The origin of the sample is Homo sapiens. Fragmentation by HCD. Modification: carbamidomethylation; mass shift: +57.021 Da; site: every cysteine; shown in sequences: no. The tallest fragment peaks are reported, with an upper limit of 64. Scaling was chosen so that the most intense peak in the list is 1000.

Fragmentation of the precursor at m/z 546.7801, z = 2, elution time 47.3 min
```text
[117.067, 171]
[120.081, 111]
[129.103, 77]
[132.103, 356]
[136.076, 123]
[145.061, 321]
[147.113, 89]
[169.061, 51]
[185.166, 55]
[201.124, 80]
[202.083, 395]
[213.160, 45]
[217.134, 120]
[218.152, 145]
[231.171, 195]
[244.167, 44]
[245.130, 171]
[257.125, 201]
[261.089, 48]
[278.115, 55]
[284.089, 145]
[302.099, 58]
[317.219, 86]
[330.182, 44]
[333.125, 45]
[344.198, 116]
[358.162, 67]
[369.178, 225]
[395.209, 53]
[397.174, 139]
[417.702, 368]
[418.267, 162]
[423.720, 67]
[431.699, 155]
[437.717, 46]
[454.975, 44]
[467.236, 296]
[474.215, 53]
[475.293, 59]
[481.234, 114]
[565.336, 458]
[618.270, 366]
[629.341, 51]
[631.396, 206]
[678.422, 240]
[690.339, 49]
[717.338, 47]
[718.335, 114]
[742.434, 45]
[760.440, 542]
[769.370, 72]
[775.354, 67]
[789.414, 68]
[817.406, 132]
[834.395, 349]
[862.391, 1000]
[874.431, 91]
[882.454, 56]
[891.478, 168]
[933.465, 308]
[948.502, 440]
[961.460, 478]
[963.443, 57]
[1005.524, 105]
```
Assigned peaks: 132.10 = y1+ +L, 231.17 = y2+ +V, 475.29 = y4+ +PF, 631.40 = y5+ +R, 760.44 = y6+ +E, 891.48 = y7+ +M, 948.50 = y8+ +G, 1005.52 = y9+ +G, 145.06 = b2+ +SG, 202.08 = b3+ +G, 333.13 = b4+ +M, 618.27 = b6+ +ER, 358.16 = b7++ +P, 862.39 = b8+ +F, 431.70 = b8++, 961.46 = b9+ +V, 481.23 = b9++, 213.16 = y2-H2O+, 742.43 = y6-H2O+, 117.07 = a2+, 834.40 = a8+, 933.47 = a9+, 217.13 = int(PF-CO), 245.13 = int(PF), 344.20 = int(PFV), 474.22 = int(GMER), 120.08 = immonium F
What it could be:
1. SGGMERPFVL (prob. 99%)
Modified residues: none
Formula: C48H77N13O14S
Theoretical neutral mass: 1091.5434 Da
Explained intensity: 61%
Cleavages seen: 9 of 9
Species: Homo sapiens
Measured neutral mass: 1091.546 Da
Order not shown by the fragments: none